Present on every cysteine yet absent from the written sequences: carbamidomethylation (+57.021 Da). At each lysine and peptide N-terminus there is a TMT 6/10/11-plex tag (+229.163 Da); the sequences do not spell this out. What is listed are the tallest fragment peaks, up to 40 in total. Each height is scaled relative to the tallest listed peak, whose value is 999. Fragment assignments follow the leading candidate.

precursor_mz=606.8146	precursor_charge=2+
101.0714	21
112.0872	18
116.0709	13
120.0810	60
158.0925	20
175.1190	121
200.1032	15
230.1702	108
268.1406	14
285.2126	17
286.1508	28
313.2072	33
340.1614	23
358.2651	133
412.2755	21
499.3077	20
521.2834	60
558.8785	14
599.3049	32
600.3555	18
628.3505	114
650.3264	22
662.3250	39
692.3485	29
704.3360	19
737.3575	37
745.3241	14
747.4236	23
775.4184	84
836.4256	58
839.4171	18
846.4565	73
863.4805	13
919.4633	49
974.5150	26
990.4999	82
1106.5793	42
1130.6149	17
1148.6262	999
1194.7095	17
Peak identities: y1 175.12, y4 521.28, y5 650.33, y6 737.36, y7 836.43, b4 692.35, b5 839.42, y1-NH3 158.09, y2-NH3 286.15, b2-CH4SO 412.28, b3-CH4SO 499.31, b4-CH4SO 628.35, b5-CH4SO 775.42, b6-CH4SO 846.46, b7-CH4SO 974.52, immonium Q 101.07, immonium R-NH3 112.09, immonium F 120.08, whole tag 230.17
Call: M(+15.99)VSEFAQR - 99%
Modifications: oxidation on M1; Matched intensity: 37%; Backbone bonds with an ion: 6 of 7; From protein: Trigger factor (tig, P66934); Location: 316-323; Species: Staphylococcus aureus; Order taken from the database: A6-Q7

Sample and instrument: Species: Staphylococcus aureus. Recorded for this sample: tmt mix: ticagrelor doses and temperatures (2D thermal proteome profiling). Enzyme used for proteolysis: trypsin. Measured on Q Exactive.